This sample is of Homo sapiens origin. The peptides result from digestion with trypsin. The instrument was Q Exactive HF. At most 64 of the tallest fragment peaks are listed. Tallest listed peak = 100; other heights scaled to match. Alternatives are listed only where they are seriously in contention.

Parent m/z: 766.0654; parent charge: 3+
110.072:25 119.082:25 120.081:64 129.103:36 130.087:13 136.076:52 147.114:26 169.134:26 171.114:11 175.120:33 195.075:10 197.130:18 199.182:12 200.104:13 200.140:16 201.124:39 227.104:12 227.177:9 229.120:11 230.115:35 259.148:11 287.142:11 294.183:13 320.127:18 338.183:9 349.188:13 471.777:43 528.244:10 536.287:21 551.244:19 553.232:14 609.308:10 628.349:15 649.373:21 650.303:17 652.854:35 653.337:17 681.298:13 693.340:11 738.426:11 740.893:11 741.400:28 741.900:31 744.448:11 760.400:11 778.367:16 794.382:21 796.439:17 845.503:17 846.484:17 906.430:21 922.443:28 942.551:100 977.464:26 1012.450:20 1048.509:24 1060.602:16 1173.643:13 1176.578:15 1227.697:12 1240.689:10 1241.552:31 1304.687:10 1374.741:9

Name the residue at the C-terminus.
That is lysine (K).

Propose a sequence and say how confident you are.
1. TQAN(deam)HGALQFGDIPTSHLLFK	probable, 90%

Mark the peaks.
147.114 (y1) | 294.183 (y2) | 744.448 (y6) | 845.503 (y7) | 942.551 (y8) | 471.777 (y8 2+) | 1227.697 (y11) | 1374.741 (y12) | 230.115 (b2) | 553.232 (b5) | 681.298 (b7) | 794.382 (b8) | 922.443 (b9) | 1241.552 (b12) | 129.103 (y1-H2O) | 130.087 (y1-NH3) | 760.400 (p-NH3 3+) | 320.127 (int(FGD)) | 338.183 (int(SHL)) | 536.287 (int(PTSHL)) | 649.373 (int(PTSHLL)) | 110.072 (H immonium) | 120.081 (F immonium)

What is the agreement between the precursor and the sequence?
With a calculated m/z of 766.0622, the error comes to +4.2 ppm.